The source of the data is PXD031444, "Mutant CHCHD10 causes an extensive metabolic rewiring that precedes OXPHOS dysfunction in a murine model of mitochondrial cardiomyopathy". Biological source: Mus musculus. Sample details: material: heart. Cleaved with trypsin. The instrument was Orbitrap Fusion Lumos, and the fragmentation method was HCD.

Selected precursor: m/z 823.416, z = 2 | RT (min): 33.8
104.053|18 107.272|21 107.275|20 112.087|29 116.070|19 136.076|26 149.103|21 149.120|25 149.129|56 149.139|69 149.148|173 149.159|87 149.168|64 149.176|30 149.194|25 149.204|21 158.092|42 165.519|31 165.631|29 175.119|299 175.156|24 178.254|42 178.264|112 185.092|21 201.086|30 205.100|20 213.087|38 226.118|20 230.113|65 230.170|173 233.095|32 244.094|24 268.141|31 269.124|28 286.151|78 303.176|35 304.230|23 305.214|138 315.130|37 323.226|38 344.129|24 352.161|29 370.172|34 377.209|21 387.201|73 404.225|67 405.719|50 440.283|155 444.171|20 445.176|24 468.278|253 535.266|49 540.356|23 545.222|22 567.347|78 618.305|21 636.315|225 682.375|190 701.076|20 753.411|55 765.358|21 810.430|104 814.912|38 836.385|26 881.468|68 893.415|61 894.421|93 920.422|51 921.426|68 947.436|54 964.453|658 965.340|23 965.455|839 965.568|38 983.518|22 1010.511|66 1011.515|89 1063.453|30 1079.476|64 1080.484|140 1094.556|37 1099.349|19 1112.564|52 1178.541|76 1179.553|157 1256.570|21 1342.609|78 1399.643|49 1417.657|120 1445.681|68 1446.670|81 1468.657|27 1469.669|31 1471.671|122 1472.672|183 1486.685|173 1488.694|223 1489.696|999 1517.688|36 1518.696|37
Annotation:
m/z 964.453: y9+
m/z 175.119: y1+
m/z 468.278: b1+
m/z 636.315: y5+
m/z 682.375: b3+
m/z 440.283: a1+
m/z 305.214: cleaved tag
m/z 810.430: b5+
m/z 567.347: b2+
m/z 286.151: y2-NH3+
m/z 1178.541: y11+
m/z 387.201: y3-NH3+
m/z 881.468: b6+
m/z 404.225: y3+
m/z 1010.511: b7+
m/z 1079.476: y10+
m/z 893.415: y8+
m/z 753.411: b4+
m/z 535.266: y4+
m/z 158.092: y1-NH3+
m/z 315.130: internal DAGA
m/z 303.176: y2+
m/z 112.087: immonium R-NH3
m/z 136.076: immonium Y
m/z 836.385: y7+
m/z 244.094: internal DAG
m/z 618.305: y5-H2O+
m/z 765.358: y6+
m/z 104.053: immonium M
Top hit: (+304.21)-YVDAGAETMTQR
How sure: very strong
Modifications: a TMTpro tag on the N-terminus | Monoisotopic mass: 1644.8102 Da | Bond coverage: 11 of 11 | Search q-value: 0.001 | From protein: Adenylate kinase isoenzyme 1 (Ak1, Q9R0Y5) | Taxon: Mus musculus | Neutral mass: 1644.817 Da | Residues whose order the peaks leave open: none